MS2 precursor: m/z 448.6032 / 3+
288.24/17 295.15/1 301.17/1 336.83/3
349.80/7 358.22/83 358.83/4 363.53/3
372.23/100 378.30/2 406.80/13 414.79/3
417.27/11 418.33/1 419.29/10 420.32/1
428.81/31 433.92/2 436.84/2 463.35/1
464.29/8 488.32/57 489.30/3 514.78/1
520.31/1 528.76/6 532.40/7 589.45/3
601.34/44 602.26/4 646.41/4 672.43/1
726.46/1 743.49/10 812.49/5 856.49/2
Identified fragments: y2 +LR = 288.24 | y3 +E = 417.27 | y4 +A = 488.32 | y5 +L = 601.34 | y8 +GT(-18.01)A = 812.49 | y8++ = 406.80 | b1 +(+304.21)-N = 419.29 | b2 +L = 532.40 | b3 +G = 589.45 | b5 +T(-18.01)A = 743.49 | b5++ = 372.23 | b6++ +L = 428.81 | b7++ +A = 464.29 | b8++ +E = 528.76 | y3 M+1 = 418.33 | b1 M+1 = 420.32 | y4 M+1 = 489.30 | y5 M+1 = 602.26
Assignment: (+304.21)-NLGT(-18.01)ALAELR, strong
Mods: a TMTpro tag on the N-terminus and dehydration on T4
Theoretical neutral mass: 1342.7893 Da
Precursor error: -1.2 ppm
From protein: Talin-1 (TLN1, Q9Y490)
Residues: 1026-1035
Protein's organism: Homo sapiens
Measured neutral mass: 1342.788 Da
Order taken from the database: T4-A5, L9-R10

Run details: In terms of species, the sample is from Homo sapiens. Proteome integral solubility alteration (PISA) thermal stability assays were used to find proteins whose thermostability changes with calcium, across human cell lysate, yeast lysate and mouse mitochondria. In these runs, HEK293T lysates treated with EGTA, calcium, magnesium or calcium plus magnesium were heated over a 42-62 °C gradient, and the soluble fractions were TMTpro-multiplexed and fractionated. Conditions of this sample: strain: HEK293T; material: cell lysate, soluble fraction after heating; treatment: thermal gradient 42-62 °C (PISA); fraction: 3. enzyme=trypsin. Mass spectrometer: Orbitrap Eclipse. Fragmentation method: CID. Fragments were measured at unit resolution, so match them within 0.5 m/z.